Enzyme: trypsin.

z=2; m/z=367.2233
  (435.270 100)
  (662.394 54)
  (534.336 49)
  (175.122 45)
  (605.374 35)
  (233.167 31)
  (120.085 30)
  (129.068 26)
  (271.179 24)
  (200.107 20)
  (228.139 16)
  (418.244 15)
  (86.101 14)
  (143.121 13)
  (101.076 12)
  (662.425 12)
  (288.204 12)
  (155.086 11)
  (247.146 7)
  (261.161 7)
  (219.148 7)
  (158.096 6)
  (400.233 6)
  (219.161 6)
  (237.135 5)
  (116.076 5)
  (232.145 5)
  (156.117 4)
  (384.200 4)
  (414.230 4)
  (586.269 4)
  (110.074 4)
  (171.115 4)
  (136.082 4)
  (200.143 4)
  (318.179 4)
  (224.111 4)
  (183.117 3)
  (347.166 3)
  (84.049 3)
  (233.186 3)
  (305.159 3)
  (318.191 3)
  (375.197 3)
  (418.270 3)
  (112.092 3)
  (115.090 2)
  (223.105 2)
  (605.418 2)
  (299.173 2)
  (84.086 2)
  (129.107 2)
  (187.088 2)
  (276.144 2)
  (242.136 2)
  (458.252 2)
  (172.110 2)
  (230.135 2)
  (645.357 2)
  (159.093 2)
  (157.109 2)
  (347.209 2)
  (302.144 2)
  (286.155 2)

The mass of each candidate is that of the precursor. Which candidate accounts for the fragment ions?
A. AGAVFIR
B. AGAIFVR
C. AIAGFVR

A

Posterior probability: 99%
Peak assignments:
b2+ 129.07
y1-H2O+ 157.11
internal-AV 171.12
a3+ 172.11
y1+ 175.12
b3+ 200.11
internal-VF-CO 219.15
internal-FI-CO 233.17
internal-VF 247.15
internal-FI 261.16
y2-NH3+ 271.18
y2+ 288.20
b4+ 299.17
y3-NH3+ 418.24
y3+ 435.27
y4+ 534.34
y5+ 605.37
y6+ 662.39